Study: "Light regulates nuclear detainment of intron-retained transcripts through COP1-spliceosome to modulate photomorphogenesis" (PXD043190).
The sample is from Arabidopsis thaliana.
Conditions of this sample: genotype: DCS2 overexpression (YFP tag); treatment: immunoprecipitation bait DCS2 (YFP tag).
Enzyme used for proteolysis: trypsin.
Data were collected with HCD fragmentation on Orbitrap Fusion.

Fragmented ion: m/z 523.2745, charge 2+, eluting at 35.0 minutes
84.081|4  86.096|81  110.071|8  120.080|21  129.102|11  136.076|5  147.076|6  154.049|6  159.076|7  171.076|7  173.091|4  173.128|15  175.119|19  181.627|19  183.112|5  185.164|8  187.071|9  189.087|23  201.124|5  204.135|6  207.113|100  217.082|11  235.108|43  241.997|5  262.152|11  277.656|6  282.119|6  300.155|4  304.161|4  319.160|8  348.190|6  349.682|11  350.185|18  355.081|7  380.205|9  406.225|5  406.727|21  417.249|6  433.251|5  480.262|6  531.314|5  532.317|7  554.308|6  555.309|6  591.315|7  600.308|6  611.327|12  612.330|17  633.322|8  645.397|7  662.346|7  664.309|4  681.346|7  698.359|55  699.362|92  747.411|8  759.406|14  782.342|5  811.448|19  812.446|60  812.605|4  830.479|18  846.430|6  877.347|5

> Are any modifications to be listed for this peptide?
Nope.

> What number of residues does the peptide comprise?
Its length is 9 residues.

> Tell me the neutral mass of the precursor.
1044.534 Da, obtained as 2 × (m/z − 1.00728).

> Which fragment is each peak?
86.096 (imm. L/I) | 110.071 (imm. H) | 120.080 (imm. F) | 173.128 (int. IS-CO) | 175.119 (y1) | 183.112 (int. IS-H2O) | 201.124 (int. IS) | 207.113 (a2) | 235.108 (b2) | 277.656 (y4^2) | 282.119 (int. SGH) | 304.161 (y2) | 348.190 (b3) | 349.682 (y6^2) | 406.225 (y7^2) | 417.249 (y3) | 554.308 (y4) | 611.327 (y5) | 698.359 (y6) | 811.448 (y7)

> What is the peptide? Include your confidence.
#1 SFISGHIER, probability 0.99

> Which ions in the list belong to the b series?
b2 and b3.

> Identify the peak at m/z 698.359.
The peak at m/z 698.359 belongs to y6, i.e. the last 6 residues (SGHIER), charge 1+.